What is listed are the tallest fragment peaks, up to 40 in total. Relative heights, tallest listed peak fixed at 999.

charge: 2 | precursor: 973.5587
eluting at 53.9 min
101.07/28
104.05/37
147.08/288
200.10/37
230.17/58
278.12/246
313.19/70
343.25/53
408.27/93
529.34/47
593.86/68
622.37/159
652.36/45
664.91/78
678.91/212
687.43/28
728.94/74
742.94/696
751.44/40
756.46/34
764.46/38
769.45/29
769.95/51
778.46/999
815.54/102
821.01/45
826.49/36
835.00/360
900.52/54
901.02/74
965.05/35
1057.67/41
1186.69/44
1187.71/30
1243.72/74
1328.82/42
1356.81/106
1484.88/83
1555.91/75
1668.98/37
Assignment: (+229.16)-LK(+229.16)DLEEGIQALMQ
Est. probability: 99%
Modifications: a TMT 6/10/11-plex tag on the N-terminus and a TMT 6/10/11-plex tag on K2; Chemical formula: C80[13C]8H150N18[15N]2O26S; Calculated mass: 1945.0960 Da; Explained intensity: 87%; Bond coverage: 10 of 12; Species: Rattus norvegicus; Order not shown by the fragments: K2-D3, L4-E5
Marked peaks:
101.07/28 = immonium Q
104.05/37 = immonium M
147.08/288 = y1
200.10/37 = internal QA
230.17/58 = whole tag
278.12/246 = y2
313.19/70 = internal IQA
343.25/53 = b1
408.27/93 = unassigned
529.34/47 = unassigned
593.86/68 = b6++
622.37/159 = b7++
652.36/45 = unassigned
664.91/78 = unassigned
678.91/212 = b8++
687.43/28 = unassigned
728.94/74 = unassigned
742.94/696 = b9++
751.44/40 = unassigned
756.46/34 = unassigned
764.46/38 = unassigned
769.45/29 = b10-H2O++
769.95/51 = b10-NH3++
778.46/999 = b10++
815.54/102 = b3
821.01/45 = unassigned
826.49/36 = b11-NH3++
835.00/360 = b11++
900.52/54 = b12++
901.02/74 = b12++ iso1
965.05/35 = parent-NH3++
1057.67/41 = b5
1186.69/44 = unassigned
1187.71/30 = unassigned
1243.72/74 = b7
1328.82/42 = a8
1356.81/106 = b8
1484.88/83 = b9
1555.91/75 = b10
1668.98/37 = b11

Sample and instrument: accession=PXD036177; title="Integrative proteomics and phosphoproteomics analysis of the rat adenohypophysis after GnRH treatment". The analysed material came from Rattus norvegicus. Sample details: material: adenohypophysis; multiplexed conditions: negative control and GnRH (gonadorelin) treated. enzyme=trypsin. MS/MS on Q Exactive HF, fragmentation by HCD.